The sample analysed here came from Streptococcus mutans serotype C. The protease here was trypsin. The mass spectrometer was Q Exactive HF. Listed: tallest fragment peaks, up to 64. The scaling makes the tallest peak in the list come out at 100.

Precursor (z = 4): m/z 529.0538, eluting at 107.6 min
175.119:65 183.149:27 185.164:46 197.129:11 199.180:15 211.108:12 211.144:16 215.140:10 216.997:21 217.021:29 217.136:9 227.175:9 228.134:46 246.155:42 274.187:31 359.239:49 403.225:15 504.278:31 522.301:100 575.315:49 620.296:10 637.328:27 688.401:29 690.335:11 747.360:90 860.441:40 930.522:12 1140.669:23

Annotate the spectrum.
175.119 y1, 274.187 y2, 403.225 y3, 504.278 y4, 690.335 y6, 747.360 y7, 860.441 y8, 575.315 b5, 688.401 b6, 930.522 b8, 1140.669 b10, 183.149 internal PI-CO, 199.180 internal LI-CO, 211.144 internal PI, 227.175 internal LI

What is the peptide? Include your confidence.
* LKFEGLIEPIILGDATEVR, 99%

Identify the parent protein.
Phosphate acetyltransferase (pta, A0AAX1K515), residues 38 to 56.

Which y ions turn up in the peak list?
y1, y2, y3, y4, y6, y7 and y8.

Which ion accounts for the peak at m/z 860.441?
The signal at m/z 860.441 corresponds to y8, namely the last 8 residues (LGDATEVR), charge 1+.